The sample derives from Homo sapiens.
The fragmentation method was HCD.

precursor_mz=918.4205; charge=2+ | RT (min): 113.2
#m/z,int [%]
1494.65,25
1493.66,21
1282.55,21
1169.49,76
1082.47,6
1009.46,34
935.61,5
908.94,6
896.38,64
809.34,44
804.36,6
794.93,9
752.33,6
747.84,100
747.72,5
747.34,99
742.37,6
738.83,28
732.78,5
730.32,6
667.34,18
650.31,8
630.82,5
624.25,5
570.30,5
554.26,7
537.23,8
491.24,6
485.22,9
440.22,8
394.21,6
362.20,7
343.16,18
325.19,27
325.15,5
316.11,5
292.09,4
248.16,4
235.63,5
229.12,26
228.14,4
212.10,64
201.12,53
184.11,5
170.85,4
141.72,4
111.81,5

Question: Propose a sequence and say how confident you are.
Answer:
* DLNPNIC(+57.02)LSGTC(+57.02)ENTK (0.99)

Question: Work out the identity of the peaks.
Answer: 184.11 (int. NP-CO), 201.12 (a2), 212.10 (int. NP), 228.14 (int. LN), 229.12 (b2), 248.16 (y2), 325.15 (b3-H2O), 325.19 (int. LNP), 343.16 (b3), 362.20 (y3), 440.22 (b4), 485.22 (int. PNIC(+57.02)), 491.24 (y4), 537.23 (b5-NH3), 554.26 (b5), 650.31 (b6-NH3), 667.34 (b6), 738.83 (y13-NH3 2+), 747.34 (y13 2+), 747.84 (y13 2+ 13C), 752.33 (y6), 804.36 (y14 2+), 809.34 (y7), 896.38 (y8), 1009.46 (y9), 1169.49 (y10), 1493.66 (y13), 1494.65 (y13 13C)

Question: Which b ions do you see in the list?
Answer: b2, b3, b4, b5 and b6.